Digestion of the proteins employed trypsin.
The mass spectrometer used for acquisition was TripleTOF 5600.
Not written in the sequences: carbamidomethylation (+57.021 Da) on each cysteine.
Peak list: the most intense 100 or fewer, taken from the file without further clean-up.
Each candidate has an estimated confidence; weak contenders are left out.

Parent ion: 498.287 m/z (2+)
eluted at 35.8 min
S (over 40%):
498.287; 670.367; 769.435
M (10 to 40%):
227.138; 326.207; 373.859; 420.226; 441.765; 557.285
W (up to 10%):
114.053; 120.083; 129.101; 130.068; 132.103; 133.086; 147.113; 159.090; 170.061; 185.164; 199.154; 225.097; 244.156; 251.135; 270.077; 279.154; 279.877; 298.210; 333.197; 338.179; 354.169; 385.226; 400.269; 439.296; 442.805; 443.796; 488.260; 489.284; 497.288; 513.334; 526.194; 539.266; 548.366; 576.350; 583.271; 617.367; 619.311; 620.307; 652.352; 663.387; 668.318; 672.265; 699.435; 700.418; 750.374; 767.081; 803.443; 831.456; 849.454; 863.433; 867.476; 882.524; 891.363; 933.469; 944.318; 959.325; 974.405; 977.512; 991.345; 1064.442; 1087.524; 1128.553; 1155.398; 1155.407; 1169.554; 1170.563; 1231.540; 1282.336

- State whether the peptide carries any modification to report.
  Yep: acetylation on the N-terminus.

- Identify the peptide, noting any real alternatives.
  [Acetyl]-ALVLHSWK
P(correct): 99%

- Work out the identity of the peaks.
    114.05 b1
  129.10 y1-H2O
  147.11 y1
  159.09 Imm-W
  225.10 HS internal
  227.14 b2
  298.21 a3
  326.21 b3
  333.20 y2
  385.23 y6++
  420.23 y3
  439.30 b4
  441.77 y7++
  489.28 parent-H2O++
  498.29 parent++
  539.27 y4-H2O
  557.29 y4
  576.35 b5
  652.35 y5-H2O
  663.39 b6
  670.37 y5
  769.44 y6
  831.46 b7-H2O
  849.45 b7
  882.52 y7

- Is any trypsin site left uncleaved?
  No missed cleavages.

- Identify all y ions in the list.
  y1, y2, y3, y4, y5, y6 and y7.